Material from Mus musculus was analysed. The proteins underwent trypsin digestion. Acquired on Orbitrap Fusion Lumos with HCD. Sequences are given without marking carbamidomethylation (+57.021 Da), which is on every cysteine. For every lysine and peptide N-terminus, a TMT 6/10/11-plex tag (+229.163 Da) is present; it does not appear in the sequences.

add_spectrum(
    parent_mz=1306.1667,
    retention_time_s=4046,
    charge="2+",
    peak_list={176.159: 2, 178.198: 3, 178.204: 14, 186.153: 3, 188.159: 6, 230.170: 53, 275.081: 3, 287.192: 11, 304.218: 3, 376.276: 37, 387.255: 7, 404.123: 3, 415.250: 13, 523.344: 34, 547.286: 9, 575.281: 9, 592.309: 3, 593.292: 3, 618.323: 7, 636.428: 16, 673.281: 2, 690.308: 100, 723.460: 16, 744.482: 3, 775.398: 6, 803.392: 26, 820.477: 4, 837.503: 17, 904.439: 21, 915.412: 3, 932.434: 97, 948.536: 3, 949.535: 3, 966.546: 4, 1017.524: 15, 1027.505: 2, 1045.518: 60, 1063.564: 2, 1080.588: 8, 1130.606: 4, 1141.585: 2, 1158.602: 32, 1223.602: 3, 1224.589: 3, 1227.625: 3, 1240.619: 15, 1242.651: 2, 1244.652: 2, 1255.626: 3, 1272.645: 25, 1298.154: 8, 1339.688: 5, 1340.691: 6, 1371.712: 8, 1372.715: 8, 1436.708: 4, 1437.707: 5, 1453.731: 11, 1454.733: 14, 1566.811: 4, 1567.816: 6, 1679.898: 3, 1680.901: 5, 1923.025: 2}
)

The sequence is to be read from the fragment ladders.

A precursor at m/z 1306.1667 with charge 2+ means a neutral mass of 2610.319 Da.

y ladder, read from the C-terminal end, beginning with water plus a proton (19.018):
y1 376.276: +357.258 = K(+229.16)
y2 523.344: +147.068 = F
y3 636.428: +113.084 = L/I
y4 723.460: +87.032 = S
y5 837.503: +114.043 = N
y6 966.546: +129.043 = E
y7 1080.588: +114.042 = N
y8 1240.619: +160.031 = C(+57.02)
y9 1339.688: +99.069 = V
y10 1453.731: +114.043 = N
y11 1566.811: +113.080 = L/I
y12 1679.898: +113.087 = L/I
Whole peptide (MH+) minus the last y ion: 931.43 = unidentified residues

In the b series, reading runs from the N-terminus and begins at a proton (1.007):
b1 287.192: +286.185 = G with the terminal +229.16
b2 415.250: +128.058 = Q
b3 575.281: +160.031 = C(+57.02)
b4 690.308: +115.027 = D
b5 803.392: +113.084 = L/I
b6 932.434: +129.042 = E
b7 1045.518: +113.084 = L/I
b8 1158.602: +113.084 = L/I
b9 1272.645: +114.043 = N
b10 1371.712: +99.067 = V

Calculated mass 2610.319 Da; matched peptide GQCDLELINVCNENSLFK. Note that the steps do not separate L from I.

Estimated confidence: 99%
Fragment assignments: 230.170 = tag ion; 275.081 = internal CN; 287.192 = b1; 376.276 = y1; 387.255 = a2; 404.123 = internal QCD; 415.250 = b2; 523.344 = y2; 547.286 = a3; 575.281 = b3; 636.428 = y3; 673.281 = b4-17; 690.308 = b4; 723.460 = y4; 775.398 = y11-17^2; 803.392 = b5; 820.477 = y5-17; 837.503 = y5; 904.439 = a6; 915.412 = b6-17; 932.434 = b6; 948.536 = y6-18; 949.535 = y6-18+i; 966.546 = y6; 1017.524 = a7; 1027.505 = b7-18; 1045.518 = b7; 1063.564 = y7-17; 1080.588 = y7; 1130.606 = a8; 1141.585 = b8-17; 1158.602 = b8; 1223.602 = y8-17; 1240.619 = y8; 1244.652 = a9; 1255.626 = b9-17; 1272.645 = b9; 1339.688 = y9; 1340.691 = y9+i; 1371.712 = b10; 1372.715 = b10+i; 1436.708 = y10-17; 1437.707 = y10-17+i; 1453.731 = y10; 1454.733 = y10+i; 1566.811 = y11; 1567.816 = y11+i; 1679.898 = y12; 1680.901 = y12+i